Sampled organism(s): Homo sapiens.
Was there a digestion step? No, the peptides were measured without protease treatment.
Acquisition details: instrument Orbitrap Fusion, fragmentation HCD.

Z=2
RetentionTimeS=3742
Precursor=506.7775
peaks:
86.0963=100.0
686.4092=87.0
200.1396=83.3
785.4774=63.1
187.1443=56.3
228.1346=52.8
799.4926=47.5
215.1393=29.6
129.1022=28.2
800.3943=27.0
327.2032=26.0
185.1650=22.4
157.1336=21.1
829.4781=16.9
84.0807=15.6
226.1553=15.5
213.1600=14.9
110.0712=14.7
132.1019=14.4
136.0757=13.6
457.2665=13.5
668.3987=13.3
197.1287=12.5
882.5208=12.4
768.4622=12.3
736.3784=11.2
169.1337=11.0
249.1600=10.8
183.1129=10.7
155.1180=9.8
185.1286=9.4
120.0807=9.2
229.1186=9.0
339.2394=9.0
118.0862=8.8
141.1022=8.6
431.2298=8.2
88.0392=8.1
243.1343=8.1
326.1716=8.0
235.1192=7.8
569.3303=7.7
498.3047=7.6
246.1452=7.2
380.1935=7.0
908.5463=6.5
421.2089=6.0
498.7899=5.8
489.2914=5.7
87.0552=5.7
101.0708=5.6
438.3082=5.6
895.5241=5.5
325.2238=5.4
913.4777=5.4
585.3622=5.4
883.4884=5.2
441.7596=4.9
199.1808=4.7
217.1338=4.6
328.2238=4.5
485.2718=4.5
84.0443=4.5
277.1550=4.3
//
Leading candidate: VLLEHPFSA
Chance of being right: 0.90
Mass error: +1.5 ppm
Assigned peaks:
mz,ion
84.04,E-H2O immonium
86.10,L/I immonium
110.07,H immonium
120.08,F immonium
185.17,a2
213.16,b2
421.21,y4
800.39,y7
913.48,y8
Apparently also in the isolation window: TLLTKPVEI (2+), giving y1 132.10, b2 215.14, b3 328.22, y4 457.27, y5 585.36, y6 686.41, y7 799.49